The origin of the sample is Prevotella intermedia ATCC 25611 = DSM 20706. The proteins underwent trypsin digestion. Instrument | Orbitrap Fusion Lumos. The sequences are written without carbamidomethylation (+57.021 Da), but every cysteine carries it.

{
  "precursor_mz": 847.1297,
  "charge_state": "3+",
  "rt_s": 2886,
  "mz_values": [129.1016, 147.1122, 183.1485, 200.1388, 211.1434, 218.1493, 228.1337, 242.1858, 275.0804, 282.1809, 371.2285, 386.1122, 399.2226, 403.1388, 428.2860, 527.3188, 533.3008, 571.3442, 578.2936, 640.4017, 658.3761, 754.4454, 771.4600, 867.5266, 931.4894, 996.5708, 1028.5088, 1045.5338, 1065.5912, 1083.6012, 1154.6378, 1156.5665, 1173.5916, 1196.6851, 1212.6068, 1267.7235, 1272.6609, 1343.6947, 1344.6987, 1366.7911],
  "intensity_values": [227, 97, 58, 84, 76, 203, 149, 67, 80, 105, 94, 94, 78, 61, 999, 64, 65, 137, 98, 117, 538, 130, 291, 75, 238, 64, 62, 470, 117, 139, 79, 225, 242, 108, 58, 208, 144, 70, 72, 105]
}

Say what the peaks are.
147.1122 y1+, 218.1493 y2+, 428.2860 y4+, 571.3442 y5+, 658.3761 y6+, 771.4600 y7+, 931.4894 y8+, 1045.5338 y9+, 1173.5916 y10+, 1272.6609 y11+, 1343.6947 y12+, 242.1858 b2+, 371.2285 b3+, 640.4017 b6+, 754.4454 b7+, 867.5266 b8+, 996.5708 b9+, 1083.6012 b10+, 1196.6851 b11+, 1267.7235 b12+, 1366.7911 b13+, 129.1016 y1-H2O+, 200.1388 y2-H2O+, 1028.5088 y9-NH3+, 1156.5665 y10-NH3+, 578.2936 y10-H2O++, 1065.5912 b10-H2O+, 533.3008 b10-H2O++, 183.1485 int(PL-CO), 211.1434 int(PL), 228.1337 int(NL), 275.0804 int(NC), 282.1809 int(PLA), 399.2226 int(EIGV), 403.1388 int(QNC), 1344.6987 y12+ iso1

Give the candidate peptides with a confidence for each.
* IKEIGVNLESLAVQNCISE[Methyl]PLAK (90%)

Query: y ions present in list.
y1, y2, y4, y5, y6, y7, y8, y9, y10, y11 and y12.

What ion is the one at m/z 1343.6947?
mz=1343.6947; ion=y12+; description=the last 12 residues (AVQNCISEPLAK), charge 1+